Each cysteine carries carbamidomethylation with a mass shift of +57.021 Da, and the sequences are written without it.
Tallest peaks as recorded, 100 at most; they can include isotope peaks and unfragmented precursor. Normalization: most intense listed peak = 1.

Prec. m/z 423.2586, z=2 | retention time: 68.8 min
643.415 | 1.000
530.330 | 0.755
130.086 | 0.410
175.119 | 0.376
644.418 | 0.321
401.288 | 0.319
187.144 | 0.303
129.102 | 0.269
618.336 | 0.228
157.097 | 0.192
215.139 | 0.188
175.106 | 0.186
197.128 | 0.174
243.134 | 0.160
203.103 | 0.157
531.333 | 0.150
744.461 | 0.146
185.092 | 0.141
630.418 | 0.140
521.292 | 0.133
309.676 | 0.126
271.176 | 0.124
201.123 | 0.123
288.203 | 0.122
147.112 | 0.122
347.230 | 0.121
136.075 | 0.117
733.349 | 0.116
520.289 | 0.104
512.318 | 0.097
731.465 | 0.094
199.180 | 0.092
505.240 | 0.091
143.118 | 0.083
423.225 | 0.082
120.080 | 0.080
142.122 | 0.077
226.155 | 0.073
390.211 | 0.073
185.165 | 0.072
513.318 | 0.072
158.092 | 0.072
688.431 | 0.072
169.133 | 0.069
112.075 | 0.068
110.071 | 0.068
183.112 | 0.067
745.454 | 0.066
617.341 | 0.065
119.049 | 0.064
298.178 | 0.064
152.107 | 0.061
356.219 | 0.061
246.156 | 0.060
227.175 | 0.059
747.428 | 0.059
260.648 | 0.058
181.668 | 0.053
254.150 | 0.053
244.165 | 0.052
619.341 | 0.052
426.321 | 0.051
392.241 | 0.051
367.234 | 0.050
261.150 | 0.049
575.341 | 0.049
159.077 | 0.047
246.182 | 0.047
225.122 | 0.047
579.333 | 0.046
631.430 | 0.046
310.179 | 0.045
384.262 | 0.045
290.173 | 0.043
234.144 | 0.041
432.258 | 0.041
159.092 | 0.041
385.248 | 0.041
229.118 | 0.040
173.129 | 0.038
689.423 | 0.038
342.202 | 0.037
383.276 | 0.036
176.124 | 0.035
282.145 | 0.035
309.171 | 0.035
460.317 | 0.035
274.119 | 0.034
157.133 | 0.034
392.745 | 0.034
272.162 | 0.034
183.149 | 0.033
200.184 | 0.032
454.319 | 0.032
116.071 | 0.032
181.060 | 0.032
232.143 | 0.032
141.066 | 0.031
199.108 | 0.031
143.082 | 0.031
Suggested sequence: TTLEILR (confident, 99%)
Mods: none | Monoisotopic mass: 844.5018 Da | Matched intensity: 40% | Source protein: Carboxyltransferase domain-containing protein (Rv0263c, P95220) | Taxon: Mycobacterium tuberculosis | Measured neutral mass: 844.503 Da
Assignments: y1 (175.119), y2 (288.203), y3 (401.288), y4 (530.330), y5 (643.415), y6 (744.461), b2 (203.103), y1-NH3 (158.092), y2-NH3 (271.176), y3-H2O (383.276), y3-NH3 (384.262), y4-H2O (512.318), b2-H2O (185.092), b3-H2O (298.178), a2 (175.106), internal-LEI (356.219), y1 isotope (176.124), y4 isotope (531.333), y5 isotope (644.418)
Another precursor seems to contribute: LTGLITVK/2 at m/z 422.78, with y1 (147.112), b2 (215.139), y2 (246.182), b3 (272.162), y3 (347.230), b4 (385.248), y4 (460.317), y6 (630.418), y7 (731.465)

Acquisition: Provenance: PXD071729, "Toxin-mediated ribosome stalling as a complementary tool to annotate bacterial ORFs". Sample origin: Mycobacterium tuberculosis H37Rv. Digestion was done with trypsin. The instrument in this experiment was Orbitrap Eclipse.